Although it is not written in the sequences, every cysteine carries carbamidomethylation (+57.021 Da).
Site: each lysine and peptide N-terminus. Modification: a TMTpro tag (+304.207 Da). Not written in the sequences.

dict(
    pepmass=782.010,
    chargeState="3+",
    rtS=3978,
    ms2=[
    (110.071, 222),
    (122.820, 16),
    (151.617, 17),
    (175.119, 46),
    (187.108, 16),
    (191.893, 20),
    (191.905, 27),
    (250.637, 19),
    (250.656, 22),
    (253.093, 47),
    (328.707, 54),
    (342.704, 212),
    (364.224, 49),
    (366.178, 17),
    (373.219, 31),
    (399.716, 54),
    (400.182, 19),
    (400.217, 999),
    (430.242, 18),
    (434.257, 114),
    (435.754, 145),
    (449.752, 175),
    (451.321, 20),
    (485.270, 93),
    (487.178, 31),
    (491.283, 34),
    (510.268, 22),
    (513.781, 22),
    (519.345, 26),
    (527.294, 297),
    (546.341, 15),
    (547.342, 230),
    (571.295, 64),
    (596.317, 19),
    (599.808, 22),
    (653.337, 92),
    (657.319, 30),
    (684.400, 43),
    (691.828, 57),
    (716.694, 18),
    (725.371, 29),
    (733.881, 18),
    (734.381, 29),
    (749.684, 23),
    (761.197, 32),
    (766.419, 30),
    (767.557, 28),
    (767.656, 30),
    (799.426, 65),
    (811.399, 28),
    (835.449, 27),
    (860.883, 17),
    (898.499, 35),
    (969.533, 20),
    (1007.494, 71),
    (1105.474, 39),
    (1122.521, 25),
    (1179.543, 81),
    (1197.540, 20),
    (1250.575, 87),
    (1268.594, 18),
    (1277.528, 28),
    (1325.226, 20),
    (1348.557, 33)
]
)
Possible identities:
* EIHDVAGDGDS(+79.97)LGS(+79.97)PGPTR: 99%
Theoretical neutral mass: 2343.0106 Da | Intensity explained: 73% | Cleavages seen: 14 of 18 | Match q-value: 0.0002 | Observed mass: 2343.008 Da | Order not shown by the fragments: S11-S14, P17-T18
Assigned peaks:
ion	m/z
immonium H	110.07
y1	175.12
int(HD)	253.09
b3++	342.70
int(IHD)	366.18
y3	373.22
b4++	400.22
y4	430.24
b1	434.26
b5++	449.75
b6++	485.27
y5-NH3	510.27
b7++	513.78
a2	519.35
y5	527.29
b2	547.34
b8++	571.30
y6-H3PO4	596.32
b9++	599.81
y7-H3PO4	653.34
b10++	657.32
b3	684.40
b11-H3PO4++	691.83
y8-H3PO4	766.42
b4	799.43
b5	898.50
b6	969.53
y11-H3PO4	1105.47
y13-H3PO4	1277.53
y14-H3PO4	1348.56

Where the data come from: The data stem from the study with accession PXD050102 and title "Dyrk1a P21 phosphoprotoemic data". Sample origin: Mus musculus. Sample conditions: material: whole brain; time: postnatal day 21; extract: phosphopeptide immunoaffinity enrichment. The proteins had been digested by trypsin. Instrument: Orbitrap Fusion, HCD.